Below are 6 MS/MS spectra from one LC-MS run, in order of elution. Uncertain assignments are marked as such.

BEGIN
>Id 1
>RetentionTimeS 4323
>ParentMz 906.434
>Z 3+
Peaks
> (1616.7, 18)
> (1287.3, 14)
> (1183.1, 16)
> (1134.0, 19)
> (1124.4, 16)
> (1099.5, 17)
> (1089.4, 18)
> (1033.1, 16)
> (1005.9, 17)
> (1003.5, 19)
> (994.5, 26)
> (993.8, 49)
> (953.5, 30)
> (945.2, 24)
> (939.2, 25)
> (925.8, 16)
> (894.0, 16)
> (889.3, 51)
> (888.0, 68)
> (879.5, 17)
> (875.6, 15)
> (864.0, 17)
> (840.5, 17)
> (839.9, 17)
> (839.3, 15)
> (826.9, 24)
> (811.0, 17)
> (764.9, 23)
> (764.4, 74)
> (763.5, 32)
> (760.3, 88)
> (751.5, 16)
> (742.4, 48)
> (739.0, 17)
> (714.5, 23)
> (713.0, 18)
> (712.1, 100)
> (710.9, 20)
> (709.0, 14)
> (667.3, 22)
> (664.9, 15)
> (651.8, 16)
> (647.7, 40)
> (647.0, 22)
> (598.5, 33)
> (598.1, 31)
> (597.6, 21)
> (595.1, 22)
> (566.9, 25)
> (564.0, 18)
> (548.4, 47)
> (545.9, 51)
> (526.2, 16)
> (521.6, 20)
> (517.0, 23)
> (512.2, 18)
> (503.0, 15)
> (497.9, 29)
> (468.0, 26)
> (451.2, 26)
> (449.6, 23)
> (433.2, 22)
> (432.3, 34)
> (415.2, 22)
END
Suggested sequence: [+304.2071]-YAISTSGNSDSSN[+0.9840]GGDSVNM[+15.9949]K[+304.2071] with an M+1 precursor
Confidence: 0.50
Other candidates: [+304.2071]-YAISTSGN[+0.9840]SDSSNGGDSVNM[+15.9949]K[+304.2071] with an M+1 precursor 0.35
Explained peaks for the first candidate: 712.1 (y3), 993.8 (b18-H2O++), 598.1 (y2), 953.5 (b17++), 451.2 (y1), 468.0 (b1), 939.2 (y16++), 449.6 (y5++), 713.0 (y3 isotope), 1089.4 (y19++), 1033.1 (y18++), 709.0 (y11++)

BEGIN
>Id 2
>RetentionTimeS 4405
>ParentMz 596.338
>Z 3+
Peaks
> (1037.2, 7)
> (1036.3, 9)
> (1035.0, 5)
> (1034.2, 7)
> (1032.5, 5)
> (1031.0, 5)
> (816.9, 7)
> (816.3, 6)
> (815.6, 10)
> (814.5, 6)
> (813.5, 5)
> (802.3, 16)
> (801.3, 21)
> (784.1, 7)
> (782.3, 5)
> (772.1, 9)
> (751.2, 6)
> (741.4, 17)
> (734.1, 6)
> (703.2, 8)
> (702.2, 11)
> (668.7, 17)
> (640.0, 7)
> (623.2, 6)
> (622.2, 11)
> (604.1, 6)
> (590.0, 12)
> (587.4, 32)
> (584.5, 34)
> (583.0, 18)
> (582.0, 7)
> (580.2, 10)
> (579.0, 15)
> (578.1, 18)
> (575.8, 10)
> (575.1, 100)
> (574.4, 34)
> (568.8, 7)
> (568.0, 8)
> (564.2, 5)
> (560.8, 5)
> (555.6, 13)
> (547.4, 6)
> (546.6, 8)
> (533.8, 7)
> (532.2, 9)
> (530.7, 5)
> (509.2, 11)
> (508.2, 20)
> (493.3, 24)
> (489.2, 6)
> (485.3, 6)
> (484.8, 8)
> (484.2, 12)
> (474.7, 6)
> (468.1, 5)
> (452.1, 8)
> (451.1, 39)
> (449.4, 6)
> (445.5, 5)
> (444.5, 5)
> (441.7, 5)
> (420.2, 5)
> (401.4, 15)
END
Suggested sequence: [+304.2071]-QGVLVSM[+15.9949]ENGK[+304.2071] with an M+1 precursor
Confidence: 0.95
Other candidates: none
Backbone bonds with an ion: 6 of 10 | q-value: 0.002
Explained peaks: 451.1 (y1), 493.3 (y6++), 801.3 (b5), 508.2 (y2), 583.0 (b8++), 401.4 (b5++), 484.2 (y6-H2O++), 622.2 (y3), 702.2 (b4), 452.1 (y1 isotope), 751.2 (y4), 623.2 (y3 isotope)

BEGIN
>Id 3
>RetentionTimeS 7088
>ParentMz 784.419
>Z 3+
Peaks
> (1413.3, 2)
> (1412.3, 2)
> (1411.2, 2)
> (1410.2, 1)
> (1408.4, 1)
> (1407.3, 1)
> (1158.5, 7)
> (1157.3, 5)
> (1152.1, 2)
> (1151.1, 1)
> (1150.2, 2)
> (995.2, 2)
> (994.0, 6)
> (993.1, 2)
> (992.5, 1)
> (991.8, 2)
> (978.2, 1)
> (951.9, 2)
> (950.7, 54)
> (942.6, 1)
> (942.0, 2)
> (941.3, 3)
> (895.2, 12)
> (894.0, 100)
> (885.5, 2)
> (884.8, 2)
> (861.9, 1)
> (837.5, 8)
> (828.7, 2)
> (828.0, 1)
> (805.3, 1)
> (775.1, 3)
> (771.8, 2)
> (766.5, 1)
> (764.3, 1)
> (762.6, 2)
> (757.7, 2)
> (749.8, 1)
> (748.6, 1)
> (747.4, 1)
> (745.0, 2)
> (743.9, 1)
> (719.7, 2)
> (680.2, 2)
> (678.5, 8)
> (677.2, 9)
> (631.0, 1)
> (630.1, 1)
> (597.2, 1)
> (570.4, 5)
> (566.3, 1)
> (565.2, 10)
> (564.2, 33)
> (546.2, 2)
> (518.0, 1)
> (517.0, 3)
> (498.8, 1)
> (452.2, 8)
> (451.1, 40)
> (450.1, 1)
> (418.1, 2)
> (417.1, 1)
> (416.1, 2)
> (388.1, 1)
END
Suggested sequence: [+304.2071]-M[+15.9949]VENVTYSEDGQLLK[+304.2071] with an M+1 precursor
Confidence: 0.99
Other candidates: none
Backbone bonds with an ion: 5 of 14 | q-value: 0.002 | Protein match: RNA polymerase sigma GP28 factor (28, P03048) | Protein's organism: Bacillus phage
Explained peaks: 894.0 (b13++), 950.7 (b14++), 451.1 (y1), 564.2 (y2), 565.2 (y2 isotope), 677.2 (y3), 837.5 (b12++), 1157.3 (b7), 570.4 (b7-H2O++), 680.2 (b3), 884.8 (b13-H2O++)

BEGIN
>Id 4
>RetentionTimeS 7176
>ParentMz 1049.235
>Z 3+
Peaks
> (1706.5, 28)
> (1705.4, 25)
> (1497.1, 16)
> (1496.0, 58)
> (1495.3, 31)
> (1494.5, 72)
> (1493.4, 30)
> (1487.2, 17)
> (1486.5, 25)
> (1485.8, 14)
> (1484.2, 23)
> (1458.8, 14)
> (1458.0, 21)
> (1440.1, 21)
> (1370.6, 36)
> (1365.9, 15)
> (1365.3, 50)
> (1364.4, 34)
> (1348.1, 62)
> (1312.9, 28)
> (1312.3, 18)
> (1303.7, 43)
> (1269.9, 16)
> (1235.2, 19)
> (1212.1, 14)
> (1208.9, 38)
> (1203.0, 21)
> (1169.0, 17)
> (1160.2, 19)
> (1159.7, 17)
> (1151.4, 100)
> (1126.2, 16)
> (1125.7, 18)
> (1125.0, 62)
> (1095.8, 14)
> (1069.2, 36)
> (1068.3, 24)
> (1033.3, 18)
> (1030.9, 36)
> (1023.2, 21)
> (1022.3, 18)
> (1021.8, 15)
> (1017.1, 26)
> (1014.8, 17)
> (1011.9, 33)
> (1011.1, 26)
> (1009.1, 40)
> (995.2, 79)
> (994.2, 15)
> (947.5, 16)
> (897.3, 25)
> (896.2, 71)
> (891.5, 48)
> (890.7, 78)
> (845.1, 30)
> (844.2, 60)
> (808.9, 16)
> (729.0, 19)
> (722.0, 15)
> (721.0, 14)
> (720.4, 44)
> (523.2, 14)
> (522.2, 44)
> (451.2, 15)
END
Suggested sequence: [+304.2071]-THADDYK[+304.2071]PEDLQNISSSIAK[+304.2071] with an M+1 precursor
Confidence: 0.65
Other candidates: [+304.2071]-THADDYK[+304.2071]PEDLQN[+0.9840]ISSSIAK[+304.2071] 0.30
Deamidation and a 13C precursor both add about 1 Da.
Explained peaks for the first candidate: 1151.4 (y15++), 890.7 (b10++), 896.2 (y6), 1125.0 (b14++), 1348.1 (b19++), 844.2 (b5), 522.2 (y2), 720.4 (b7++), 1009.1 (y7), 1208.9 (y16++), 1069.2 (y14++), 1370.6 (y19++), 1364.4 (y10), 1011.9 (b12++), 845.1 (b5 isotope), 897.3 (y6 isotope), 1068.3 (b13++), 1203.0 (b16-H2O++), 729.0 (b4), 1312.3 (b18++), 1169.0 (b15++), 947.5 (b11++), 451.2 (y1), 1212.1 (b16++), 523.2 (y2 isotope)

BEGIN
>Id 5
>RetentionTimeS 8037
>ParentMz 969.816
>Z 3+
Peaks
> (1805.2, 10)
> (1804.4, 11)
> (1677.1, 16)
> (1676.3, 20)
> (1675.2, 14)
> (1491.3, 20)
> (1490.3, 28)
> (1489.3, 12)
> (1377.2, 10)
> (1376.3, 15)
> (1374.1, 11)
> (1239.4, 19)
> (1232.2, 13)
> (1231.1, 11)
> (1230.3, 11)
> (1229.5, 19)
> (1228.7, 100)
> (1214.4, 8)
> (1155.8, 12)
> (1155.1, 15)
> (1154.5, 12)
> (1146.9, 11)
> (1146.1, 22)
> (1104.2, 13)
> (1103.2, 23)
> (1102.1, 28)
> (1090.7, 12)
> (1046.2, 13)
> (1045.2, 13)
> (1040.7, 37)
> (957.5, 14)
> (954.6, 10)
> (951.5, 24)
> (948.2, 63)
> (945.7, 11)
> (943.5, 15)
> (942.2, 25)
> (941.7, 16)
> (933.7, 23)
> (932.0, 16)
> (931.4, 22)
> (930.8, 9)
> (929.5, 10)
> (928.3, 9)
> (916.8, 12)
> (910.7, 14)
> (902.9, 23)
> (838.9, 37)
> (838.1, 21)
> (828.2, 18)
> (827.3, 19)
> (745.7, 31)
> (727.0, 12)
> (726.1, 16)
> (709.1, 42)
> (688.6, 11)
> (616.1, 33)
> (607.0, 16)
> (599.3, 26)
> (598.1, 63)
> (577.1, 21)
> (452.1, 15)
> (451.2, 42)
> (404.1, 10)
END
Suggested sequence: [+304.2071]-SANPN[+0.9840]EQTDDLWQGAM[+15.9949]TQFK[+304.2071] with an M+1 precursor
Confidence: 0.50
Other candidates: [+304.2071]-SAN[+0.9840]PNEQTDDLWQGAM[+15.9949]TQFK[+304.2071] with an M+1 precursor 0.20; [+304.2071]-SANPNEQ[+0.9840]TDDLWQGAM[+15.9949]TQFK[+304.2071] with an M+1 precursor 0.15
Explained peaks for the first candidate: 1228.7 (b19++), 598.1 (y2), 709.1 (y9++ or y3-NH3), 451.2 (y1), 1040.7 (b16++), 838.9 (b12++), 616.1 (y8++), 745.7 (b11++), 1102.1 (y7), 1490.3 (b11), 599.3 (y2 isotope), 1103.2 (y7 isotope), 902.9 (b13++), 931.4 (b14++ or y13++), 577.1 (b3), 1491.3 (b11 isotope), 827.3 (y4), 726.1 (y3), 452.1 (y1 isotope), 1155.1 (b18++), 1046.2 (b7), 1045.2 (y6), 1090.7 (b17++)

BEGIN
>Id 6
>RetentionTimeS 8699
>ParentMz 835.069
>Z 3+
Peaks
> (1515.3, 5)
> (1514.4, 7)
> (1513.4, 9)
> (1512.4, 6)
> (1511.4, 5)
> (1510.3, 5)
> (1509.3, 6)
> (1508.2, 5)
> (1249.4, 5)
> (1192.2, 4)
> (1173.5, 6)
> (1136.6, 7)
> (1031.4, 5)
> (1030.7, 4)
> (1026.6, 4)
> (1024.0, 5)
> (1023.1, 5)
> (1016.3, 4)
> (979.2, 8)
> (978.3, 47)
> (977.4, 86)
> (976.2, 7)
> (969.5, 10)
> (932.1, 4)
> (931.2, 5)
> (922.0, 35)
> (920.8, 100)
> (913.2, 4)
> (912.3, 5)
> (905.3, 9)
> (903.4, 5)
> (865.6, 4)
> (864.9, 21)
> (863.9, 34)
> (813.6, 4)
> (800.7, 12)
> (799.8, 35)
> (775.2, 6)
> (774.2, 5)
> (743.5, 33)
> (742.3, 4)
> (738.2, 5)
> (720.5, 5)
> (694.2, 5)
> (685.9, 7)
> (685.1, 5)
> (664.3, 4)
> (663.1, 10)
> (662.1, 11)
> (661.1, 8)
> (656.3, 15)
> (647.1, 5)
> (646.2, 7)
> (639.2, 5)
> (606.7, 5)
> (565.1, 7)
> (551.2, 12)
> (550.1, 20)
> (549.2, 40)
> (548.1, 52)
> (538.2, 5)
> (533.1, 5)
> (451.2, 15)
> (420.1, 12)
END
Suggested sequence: unidentified

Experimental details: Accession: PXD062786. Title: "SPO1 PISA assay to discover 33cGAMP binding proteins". The sample is from Bacillus phage SPO1. Sample conditions: material: phage-infected cell lysate; extract: soluble protein after heat treatment (PISA); multiplexed conditions: buffer control, 3′3′-cGAMP 200 µM, 3′3′-cGG 200 µM; heat gradient 48–58 °C. Proteins were subjected to digestion with trypsin. The measurements used Orbitrap Eclipse as the mass spectrometer and CID for fragmentation. MS2 resolution: low (0.5 m/z tolerance).